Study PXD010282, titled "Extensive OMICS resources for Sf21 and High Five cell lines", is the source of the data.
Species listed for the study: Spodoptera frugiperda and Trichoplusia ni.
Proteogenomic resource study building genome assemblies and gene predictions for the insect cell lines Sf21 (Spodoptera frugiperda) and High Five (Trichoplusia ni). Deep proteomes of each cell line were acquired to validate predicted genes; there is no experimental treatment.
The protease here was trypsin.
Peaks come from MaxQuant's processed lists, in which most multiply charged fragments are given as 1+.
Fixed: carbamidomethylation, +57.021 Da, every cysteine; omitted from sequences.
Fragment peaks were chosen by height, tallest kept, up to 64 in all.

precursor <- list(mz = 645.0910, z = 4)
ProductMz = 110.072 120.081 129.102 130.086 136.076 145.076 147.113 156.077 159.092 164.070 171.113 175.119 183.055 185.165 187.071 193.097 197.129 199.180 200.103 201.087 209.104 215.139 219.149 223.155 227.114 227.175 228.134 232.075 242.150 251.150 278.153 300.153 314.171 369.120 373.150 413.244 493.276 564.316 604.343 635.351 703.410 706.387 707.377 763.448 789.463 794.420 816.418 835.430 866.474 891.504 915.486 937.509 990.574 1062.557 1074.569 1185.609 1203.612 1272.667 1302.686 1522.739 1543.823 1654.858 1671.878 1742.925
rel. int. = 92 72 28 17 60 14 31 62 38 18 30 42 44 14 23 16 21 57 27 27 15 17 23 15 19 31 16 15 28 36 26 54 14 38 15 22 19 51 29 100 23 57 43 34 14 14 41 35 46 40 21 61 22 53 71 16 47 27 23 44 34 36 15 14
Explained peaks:
175.119  y1 +R
604.343  y5
703.410  y6 +V
866.474  y7 +Y
937.509  y8 +A
1074.569  y9 +H
1203.612  y10 +E
1302.686  y11 +V
1543.823  y13 +LQ
1671.878  y14 +Q
1742.925  y15 +A
251.150  b2 +HL
493.276  b4 +EL
564.316  b5 +A
635.351  b6 +A
706.387  b7 +A
835.430  b8 +E
1185.609  y10-18
1654.858  y14-17
223.155  a2
197.129  internal TL-18
200.103  internal AQ
201.087  internal AE
209.104  internal HA
215.139  internal TL
228.134  internal QV
242.150  internal QL
314.171  internal ELA
110.072  imm. H
136.076  imm. Y
Leading candidate: HLELAAAEAQLQVEHAYVNTLTR
Confidence in the match: 0.99
Next best: -
Precursor error: +0.1 ppm
Explained intensity: 51%
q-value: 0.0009
Measured neutral mass: 2576.335 Da
Stretches of unproven order: H1-L2, E3-L4, L11-Q12, N19-T22